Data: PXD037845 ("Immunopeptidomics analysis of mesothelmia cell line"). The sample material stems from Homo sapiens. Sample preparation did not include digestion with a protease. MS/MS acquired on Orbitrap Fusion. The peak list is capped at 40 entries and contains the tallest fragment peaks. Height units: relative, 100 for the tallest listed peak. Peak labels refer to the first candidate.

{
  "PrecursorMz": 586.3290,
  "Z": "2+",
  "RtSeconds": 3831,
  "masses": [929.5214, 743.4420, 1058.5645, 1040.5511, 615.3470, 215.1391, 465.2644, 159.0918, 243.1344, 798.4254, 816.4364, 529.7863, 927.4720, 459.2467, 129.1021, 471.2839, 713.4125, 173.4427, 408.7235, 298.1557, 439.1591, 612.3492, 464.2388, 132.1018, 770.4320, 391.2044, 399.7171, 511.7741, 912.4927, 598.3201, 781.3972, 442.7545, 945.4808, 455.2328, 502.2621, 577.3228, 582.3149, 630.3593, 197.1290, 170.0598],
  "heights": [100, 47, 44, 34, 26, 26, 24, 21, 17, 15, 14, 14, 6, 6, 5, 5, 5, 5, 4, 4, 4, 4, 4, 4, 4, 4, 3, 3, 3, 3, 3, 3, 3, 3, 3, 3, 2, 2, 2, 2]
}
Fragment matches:
- y1 +I, 132.1018
- y4 +PTE, 459.2467
- y5 +R, 615.3470
- y6 +K, 743.4420
- y7 +W, 929.5214
- y7^2, 465.2644
- y8 +E, 1058.5645
- y8^2, 529.7863
- b2 +IE, 243.1344
- b5 +WKR, 713.4125
- b8 +PTE, 1040.5511
- y5-NH3, 598.3201
- y7-NH3, 912.4927
- b8-H2O^2, 511.7741
- a2, 215.1391
- parent-H2O^2, 577.3228
- int(WKR), 471.2839
- Imm-W, 159.0918
Suggested sequence: IEWKRPTEI
Probability correct: 99%
Modified residues: none
Monoisotopic mass: 1170.6397 Da
Mass error: +3.2 ppm
Cleavages seen: 6 of 8
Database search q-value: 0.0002
Protein: Calpain-2 catalytic subunit (CAPN2, P17655)
Residues: 73-81
Measured neutral mass: 1170.643 Da
Residues the ladder does not order: P6-E8